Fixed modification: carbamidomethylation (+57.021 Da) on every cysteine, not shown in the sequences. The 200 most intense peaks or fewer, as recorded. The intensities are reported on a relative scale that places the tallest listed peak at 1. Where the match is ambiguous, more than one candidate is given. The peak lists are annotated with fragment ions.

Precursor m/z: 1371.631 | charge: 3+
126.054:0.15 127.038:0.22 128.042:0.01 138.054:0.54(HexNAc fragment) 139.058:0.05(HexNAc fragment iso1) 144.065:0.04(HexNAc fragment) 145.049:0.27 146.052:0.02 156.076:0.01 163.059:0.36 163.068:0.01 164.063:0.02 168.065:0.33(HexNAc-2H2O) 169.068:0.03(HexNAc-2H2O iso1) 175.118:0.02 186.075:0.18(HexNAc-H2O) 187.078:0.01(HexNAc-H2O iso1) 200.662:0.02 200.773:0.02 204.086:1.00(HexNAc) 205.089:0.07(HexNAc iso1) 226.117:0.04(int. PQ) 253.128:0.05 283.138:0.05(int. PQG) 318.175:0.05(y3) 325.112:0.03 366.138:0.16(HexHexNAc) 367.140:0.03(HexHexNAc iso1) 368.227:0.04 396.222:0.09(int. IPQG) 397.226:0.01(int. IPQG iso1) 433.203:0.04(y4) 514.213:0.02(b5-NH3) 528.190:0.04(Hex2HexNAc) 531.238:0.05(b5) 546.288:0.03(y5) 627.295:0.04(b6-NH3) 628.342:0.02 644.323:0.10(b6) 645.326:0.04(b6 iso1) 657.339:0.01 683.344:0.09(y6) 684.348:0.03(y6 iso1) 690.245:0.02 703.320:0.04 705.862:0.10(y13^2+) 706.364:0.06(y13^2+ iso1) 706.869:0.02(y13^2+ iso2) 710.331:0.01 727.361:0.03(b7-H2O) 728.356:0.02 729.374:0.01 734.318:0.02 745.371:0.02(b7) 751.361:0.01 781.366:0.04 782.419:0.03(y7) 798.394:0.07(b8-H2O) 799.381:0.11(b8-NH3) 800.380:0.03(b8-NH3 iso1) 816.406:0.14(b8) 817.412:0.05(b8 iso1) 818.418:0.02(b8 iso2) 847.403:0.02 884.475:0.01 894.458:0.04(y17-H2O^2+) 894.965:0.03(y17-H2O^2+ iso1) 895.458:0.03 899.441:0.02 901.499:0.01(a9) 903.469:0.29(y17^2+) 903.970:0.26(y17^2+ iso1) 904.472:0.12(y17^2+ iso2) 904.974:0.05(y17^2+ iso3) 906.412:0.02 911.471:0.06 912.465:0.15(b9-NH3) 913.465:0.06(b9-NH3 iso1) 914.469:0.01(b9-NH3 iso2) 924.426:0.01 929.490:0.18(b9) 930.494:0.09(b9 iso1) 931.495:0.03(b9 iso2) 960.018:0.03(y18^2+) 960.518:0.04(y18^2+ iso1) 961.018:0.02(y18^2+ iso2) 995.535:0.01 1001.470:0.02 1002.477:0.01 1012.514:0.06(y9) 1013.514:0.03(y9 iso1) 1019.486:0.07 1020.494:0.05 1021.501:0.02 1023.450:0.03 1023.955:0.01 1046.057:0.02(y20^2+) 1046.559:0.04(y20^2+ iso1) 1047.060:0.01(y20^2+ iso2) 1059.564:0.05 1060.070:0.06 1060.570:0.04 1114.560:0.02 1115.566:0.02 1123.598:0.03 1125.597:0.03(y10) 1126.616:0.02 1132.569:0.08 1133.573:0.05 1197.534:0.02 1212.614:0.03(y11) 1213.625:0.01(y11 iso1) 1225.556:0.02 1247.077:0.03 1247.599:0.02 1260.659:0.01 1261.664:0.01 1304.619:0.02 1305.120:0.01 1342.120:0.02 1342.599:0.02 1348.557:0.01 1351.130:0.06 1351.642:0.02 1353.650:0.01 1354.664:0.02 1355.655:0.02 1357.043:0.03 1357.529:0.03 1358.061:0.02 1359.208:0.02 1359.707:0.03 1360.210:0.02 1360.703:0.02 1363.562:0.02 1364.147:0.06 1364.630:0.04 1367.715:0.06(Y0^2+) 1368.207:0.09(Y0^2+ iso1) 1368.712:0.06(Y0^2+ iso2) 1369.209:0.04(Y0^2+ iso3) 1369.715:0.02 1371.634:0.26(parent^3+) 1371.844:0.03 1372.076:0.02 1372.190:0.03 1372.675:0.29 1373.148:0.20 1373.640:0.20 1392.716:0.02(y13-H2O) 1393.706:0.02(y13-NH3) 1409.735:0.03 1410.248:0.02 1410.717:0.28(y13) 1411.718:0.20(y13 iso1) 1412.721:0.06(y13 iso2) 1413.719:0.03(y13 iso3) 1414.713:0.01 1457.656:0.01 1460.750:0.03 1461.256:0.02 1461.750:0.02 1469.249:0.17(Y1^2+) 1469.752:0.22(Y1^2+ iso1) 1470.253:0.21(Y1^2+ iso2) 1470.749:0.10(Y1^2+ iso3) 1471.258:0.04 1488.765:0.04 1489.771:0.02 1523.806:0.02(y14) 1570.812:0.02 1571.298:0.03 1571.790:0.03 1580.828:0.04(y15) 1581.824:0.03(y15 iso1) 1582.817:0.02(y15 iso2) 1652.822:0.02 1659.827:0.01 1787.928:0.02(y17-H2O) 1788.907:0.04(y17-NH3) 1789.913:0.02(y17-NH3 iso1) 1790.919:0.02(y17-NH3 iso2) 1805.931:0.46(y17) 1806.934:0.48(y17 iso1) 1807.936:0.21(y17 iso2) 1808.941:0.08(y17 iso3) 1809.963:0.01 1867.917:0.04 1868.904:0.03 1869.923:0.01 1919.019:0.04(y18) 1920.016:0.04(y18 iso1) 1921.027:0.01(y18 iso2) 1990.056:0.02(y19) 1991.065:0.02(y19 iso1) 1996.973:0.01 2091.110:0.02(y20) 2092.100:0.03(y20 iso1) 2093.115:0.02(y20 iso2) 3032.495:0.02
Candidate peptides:
- ISDTN(HexNAc2Hex6)ITAIPQGLPTSLTEVHLDGNK 0.90
Mods: an N-glycan of composition HexNAc2Hex6 on N5; Elemental formula: C170H282N34O82; Calculated mass: 4111.8942 Da; Cleavages seen: 16 of 25; Protein match: Decorin (Dcn, P28654); Protein positions: 202-227; Protein's organism: Mus musculus

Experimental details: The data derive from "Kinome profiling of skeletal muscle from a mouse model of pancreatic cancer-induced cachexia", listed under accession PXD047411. The material is from Mus musculus. Sample details: strain: C57BL/6J; material: quadriceps muscle; extract: multiplexed kinase inhibitor bead enrichment. Digestion was done with trypsin. Instrument: Q Exactive HF (fragmentation by HCD).